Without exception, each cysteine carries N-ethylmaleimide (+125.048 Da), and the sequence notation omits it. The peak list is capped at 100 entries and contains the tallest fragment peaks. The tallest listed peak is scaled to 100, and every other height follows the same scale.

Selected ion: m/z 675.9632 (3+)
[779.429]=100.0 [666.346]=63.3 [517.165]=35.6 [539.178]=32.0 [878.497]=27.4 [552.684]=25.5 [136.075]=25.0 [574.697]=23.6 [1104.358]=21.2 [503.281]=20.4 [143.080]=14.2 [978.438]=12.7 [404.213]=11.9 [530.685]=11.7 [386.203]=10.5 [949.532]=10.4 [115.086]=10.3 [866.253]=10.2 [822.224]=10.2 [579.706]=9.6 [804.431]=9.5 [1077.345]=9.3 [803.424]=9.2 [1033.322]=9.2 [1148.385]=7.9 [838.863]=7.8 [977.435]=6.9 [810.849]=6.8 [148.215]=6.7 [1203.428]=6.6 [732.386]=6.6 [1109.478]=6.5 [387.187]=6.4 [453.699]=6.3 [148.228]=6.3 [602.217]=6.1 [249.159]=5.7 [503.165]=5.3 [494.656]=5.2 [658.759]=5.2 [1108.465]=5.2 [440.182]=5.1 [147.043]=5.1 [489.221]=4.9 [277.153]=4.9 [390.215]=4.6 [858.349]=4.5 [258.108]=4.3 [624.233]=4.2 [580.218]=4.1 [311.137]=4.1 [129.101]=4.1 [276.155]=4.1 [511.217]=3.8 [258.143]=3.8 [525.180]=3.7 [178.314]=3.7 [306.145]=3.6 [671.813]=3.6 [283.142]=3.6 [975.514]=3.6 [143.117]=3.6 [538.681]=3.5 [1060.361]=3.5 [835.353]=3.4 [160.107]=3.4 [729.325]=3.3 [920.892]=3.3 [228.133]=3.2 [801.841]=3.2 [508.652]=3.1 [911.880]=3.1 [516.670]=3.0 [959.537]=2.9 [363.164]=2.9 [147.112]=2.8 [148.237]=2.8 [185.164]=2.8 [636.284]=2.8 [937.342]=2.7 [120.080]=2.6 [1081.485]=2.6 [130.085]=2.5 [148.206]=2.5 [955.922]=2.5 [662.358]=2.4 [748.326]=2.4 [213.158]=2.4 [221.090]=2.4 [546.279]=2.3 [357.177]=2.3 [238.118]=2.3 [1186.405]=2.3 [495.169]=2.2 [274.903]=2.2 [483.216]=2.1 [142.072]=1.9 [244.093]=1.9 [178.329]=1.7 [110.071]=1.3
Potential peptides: {"AAYTYDAGPNAVLYVQEK plus an iron(III) ion in place of three protons (+52.911 Da), site not determined": "90%"}
Precursor neutral mass: 2024.868 Da
Explained peaks: a2 at 115.086, y1-H2O at 129.101, y1-NH3 at 130.085, imm Y at 136.075, b2 at 143.080, y1 at 147.112, int(VL-CO) at 185.164, int(VL) at 213.158, int(VQ) at 228.133, int(LY-CO) at 249.159, int(QE) at 258.108, y2-H2O at 258.143, y2 at 276.155, int(LY) at 277.153, int(PNA) at 283.142, b3 at 306.145, int(VQE) at 357.177, y3-H2O at 386.203, y3-NH3 at 387.187, y6^2 at 390.215, y3 at 404.213, y4 at 503.281, y5 at 666.346, y6 at 779.429, y14-NH3^2 at 801.841, b8 at 866.253, y7 at 878.497, y8 at 949.532, b10 at 1077.345, b11 at 1148.385

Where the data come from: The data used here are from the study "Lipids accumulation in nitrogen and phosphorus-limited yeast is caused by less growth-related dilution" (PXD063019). Organisms in this study: Yarrowia lipolytica and Rhodotorula toruloides. Protease for the digest: trypsin. MS/MS fragmentation: HCD.